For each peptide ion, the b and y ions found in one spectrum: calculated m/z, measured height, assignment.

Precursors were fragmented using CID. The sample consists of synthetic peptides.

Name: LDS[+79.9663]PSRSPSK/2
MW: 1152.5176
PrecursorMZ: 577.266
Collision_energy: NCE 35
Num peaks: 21
229.118 5 b2
234.145 4 y2
287.669 1 y5(2+)
331.198 22 y3
368.655 3 b6(2+)
379.711 44 y7(2+)
396.117 25 b3
412.171 1 b7(2+)
418.230 34 y4
460.697 7 b8(2+)
463.211 100 y8(2+)
493.169 12 b4
504.213 9 b9(2+)
520.724 23 y9(2+)
661.363 4 y6
736.303 22 b6
758.416 55 y7
823.335 7 b7
920.387 1 b8
925.414 5 y8
1007.419 4 b9

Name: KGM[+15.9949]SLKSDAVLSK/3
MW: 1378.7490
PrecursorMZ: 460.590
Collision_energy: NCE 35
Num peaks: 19
147.113 4 y1
234.145 11 y2
347.229 11 y3
360.200 8 y7(2+)
374.705 6 b7(2+)
424.248 15 y8(2+)
432.218 13 b8(2+)
446.297 9 y4
517.334 32 y5
524.306 4 y10(2+)
533.275 17 b5
573.813 9 b11(2+)
597.824 8 y11(2+)
617.329 13 b12(2+)
626.334 100 y12(2+)
632.361 15 y6
661.370 13 b6
719.393 38 y7
847.488 4 y8

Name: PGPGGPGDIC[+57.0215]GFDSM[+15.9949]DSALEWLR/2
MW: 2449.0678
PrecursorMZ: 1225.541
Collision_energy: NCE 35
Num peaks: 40
366.177 6 b5
463.230 6 b6
474.282 19 y3
520.251 8 b7
603.325 14 y4
635.278 49 b8
669.803 3 y11(2+)
716.409 10 y5
743.338 4 y12(2+)
748.362 9 b9
771.848 3 y13(2+)
787.446 12 y6
851.864 5 y14(2+)
874.478 100 y7
908.393 15 b10
965.415 10 b11
989.505 22 y8
994.430 5 y17(2+)
1042.956 12 y18(2+)
1071.467 17 y19(2+)
1099.978 6 y20(2+)
1112.483 13 b12
1136.541 18 y9
1148.504 94 y21(2+)
1177.015 33 y22(2+)
1227.510 14 b13
1314.542 4 b14
1338.599 15 y11
1461.577 8 b15
1485.668 8 y12
1542.689 26 y13
1576.604 28 b16
1663.636 3 b17
1702.720 17 y14
1734.673 3 b18
1815.804 36 y15
1847.757 3 b19
1930.831 3 y16
1976.800 6 b20
1987.852 4 y17

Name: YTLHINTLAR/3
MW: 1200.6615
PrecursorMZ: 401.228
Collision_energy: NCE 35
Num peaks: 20
175.119 3 y1
230.648 1 y4(2+)
246.156 18 y2
265.118 27 b2
314.676 3 b5(2+)
344.211 7 y6(2+)
359.240 11 y3
371.698 7 b6(2+)
412.741 19 y7(2+)
422.222 5 b7(2+)
460.288 32 y4
469.283 100 y8(2+)
478.764 2 b8(2+)
515.261 11 b4
519.806 53 y9(2+)
574.331 9 y5
628.345 2 b5
687.415 8 y6
742.388 2 b6
843.436 2 b7

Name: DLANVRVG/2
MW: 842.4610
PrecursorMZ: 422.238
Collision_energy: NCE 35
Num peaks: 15
175.108 4 y2
215.642 2 y4(2+)
229.118 51 b2
272.664 1 y5(2+)
300.155 29 b3
308.182 4 y6(2+)
331.209 74 y3
364.724 3 y7(2+)
384.722 1 b7(2+)
414.198 41 b4
430.277 26 y4
513.267 40 b5
544.320 54 y5
615.357 100 y6
669.368 2 b6

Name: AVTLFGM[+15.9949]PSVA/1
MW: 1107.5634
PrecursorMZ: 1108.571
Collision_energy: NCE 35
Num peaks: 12
373.208 5 y4
520.244 4 y5
532.313 1 b5
577.265 4 y6
589.334 4 b6
724.333 11 y7
736.370 69 b7
833.423 5 b8
837.417 15 y8
920.455 12 b9
938.465 20 y9
1019.523 100 b10

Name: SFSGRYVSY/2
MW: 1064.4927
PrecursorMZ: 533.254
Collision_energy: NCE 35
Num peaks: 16
182.081 60 y1
235.108 25 b2
269.113 70 y2
322.140 6 b3
349.666 3 b6(2+)
368.182 4 y3
399.201 4 b7(2+)
416.203 12 y7(2+)
442.717 64 b8(2+)
489.738 6 y8(2+)
687.346 1 y5
698.326 4 b6
744.367 11 y6
797.394 100 b7
831.400 82 y7
884.426 87 b8

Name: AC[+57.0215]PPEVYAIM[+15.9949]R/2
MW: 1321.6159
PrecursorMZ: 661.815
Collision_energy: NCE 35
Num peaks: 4
232.075 2 b2
546.281 100 y9(2+)
994.503 1 y8
1091.555 13 y9

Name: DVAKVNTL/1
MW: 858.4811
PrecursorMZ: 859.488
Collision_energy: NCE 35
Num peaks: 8
286.140 4 b3
414.235 32 b4
513.303 100 b5
574.356 34 y5
627.346 53 b6
645.393 42 y6
728.394 64 b7
744.461 33 y7

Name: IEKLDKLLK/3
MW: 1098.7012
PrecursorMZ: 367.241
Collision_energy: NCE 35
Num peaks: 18
147.113 6 y1
187.144 2 y3(2+)
243.134 20 b2
251.192 9 y4(2+)
260.197 4 y2
300.174 7 b5(2+)
308.705 3 y5(2+)
373.281 4 y3
420.763 16 b7(2+)
429.295 50 y7(2+)
477.305 8 b8(2+)
493.816 100 y8(2+)
501.376 7 y4
599.340 7 b5
616.403 2 y5
727.435 1 b6
729.487 3 y6
840.519 3 b7

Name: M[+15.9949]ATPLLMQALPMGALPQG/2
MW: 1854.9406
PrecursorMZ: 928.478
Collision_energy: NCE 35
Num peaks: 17
301.151 15 y3
414.235 11 y4
643.348 5 b6
770.387 100 y8
774.389 17 b7
883.471 22 y9
902.447 12 b8
954.508 2 y10
973.485 13 b9
1082.566 12 y11
1086.569 87 b10
1213.607 8 y12
1314.662 1 b12
1326.691 10 y13
1442.720 2 b14
1536.828 5 y15
1555.804 37 b15

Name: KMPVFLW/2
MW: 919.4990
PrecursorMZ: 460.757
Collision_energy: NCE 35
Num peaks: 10
205.097 53 y1
260.143 13 b2
318.181 18 y2
357.195 2 b3
358.712 7 b6(2+)
456.264 2 b4
564.318 3 y4
603.332 19 b5
661.371 27 y5
716.416 100 b6